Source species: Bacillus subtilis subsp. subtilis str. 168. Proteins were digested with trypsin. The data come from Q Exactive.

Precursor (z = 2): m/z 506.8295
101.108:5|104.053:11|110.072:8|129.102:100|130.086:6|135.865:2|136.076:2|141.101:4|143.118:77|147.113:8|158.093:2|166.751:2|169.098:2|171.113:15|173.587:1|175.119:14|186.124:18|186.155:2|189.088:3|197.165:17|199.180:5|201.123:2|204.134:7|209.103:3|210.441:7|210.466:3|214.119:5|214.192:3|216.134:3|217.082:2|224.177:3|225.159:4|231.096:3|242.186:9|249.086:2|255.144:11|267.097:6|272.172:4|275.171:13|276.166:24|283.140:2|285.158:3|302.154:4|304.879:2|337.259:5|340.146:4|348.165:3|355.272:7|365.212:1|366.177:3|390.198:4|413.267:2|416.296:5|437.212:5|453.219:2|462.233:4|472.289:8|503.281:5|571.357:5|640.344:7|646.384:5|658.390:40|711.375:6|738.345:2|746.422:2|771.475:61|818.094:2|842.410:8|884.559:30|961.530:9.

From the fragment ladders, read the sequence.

The neutral mass is 1011.644 Da for the 2+ precursor at m/z 506.8295.

y series from the C-terminal end, starting value H2O + H+ (19.018):
y1 175.119: +156.101 = R
y2 272.172: +97.053 = P
y4 472.289: +200.117 = maybe L/I + S, or T + V; order not shown
y5 571.357: +99.068 = V
y6 658.390: +87.033 = S
y7 771.475: +113.085 = L/I
y8 884.559: +113.084 = L/I
From: last y ion; to: whole peptide (MH+); difference: 128.09 = K

The b series is read from the N-terminus and starts from a proton (1.007):
b2 242.186: +241.179 = maybe K + L/I; order not shown
b3 355.272: +113.086 = L/I

These steps get as far as KLLSV[200.117]PR, leaving the gaps open. L is written for L/I.

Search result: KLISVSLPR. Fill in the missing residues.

200.117 Da is SL, whose residues add up to 200.116.
Its calculated mass is 1011.644 Da, and the precursor gives 1011.644.

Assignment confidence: high, 99%
What each peak is:
mz,ion
101.108,a1
158.093,y1-17
175.119,y1
214.192,a2
224.177,b2-18
225.159,b2-17
242.186,b2
255.144,y2-17
272.172,y2
337.259,b3-18
355.272,b3
472.289,y4
571.357,y5
658.390,y6
771.475,y7
884.559,y8